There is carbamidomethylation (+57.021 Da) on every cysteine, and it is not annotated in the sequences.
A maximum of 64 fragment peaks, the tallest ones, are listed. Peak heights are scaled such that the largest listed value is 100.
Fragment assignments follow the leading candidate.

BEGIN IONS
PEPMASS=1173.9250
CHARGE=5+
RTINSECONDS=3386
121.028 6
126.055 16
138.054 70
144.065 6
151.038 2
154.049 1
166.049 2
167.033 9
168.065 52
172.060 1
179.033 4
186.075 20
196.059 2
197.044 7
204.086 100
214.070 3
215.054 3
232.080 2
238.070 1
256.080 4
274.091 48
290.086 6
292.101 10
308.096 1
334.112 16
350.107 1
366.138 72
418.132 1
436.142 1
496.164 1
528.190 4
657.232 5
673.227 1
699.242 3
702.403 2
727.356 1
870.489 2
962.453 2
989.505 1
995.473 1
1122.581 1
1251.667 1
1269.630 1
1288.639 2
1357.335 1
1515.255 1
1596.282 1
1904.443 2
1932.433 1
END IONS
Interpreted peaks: none made
Possible peptides: none found

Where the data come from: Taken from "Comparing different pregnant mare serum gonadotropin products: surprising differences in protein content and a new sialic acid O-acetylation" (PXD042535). The sample was prepared from Equus caballus. The sample: material: pregnant mare serum gonadotropin product; product: company A. The peptides result from digestion with trypsin. The experiment used Q Exactive as its mass spectrometer.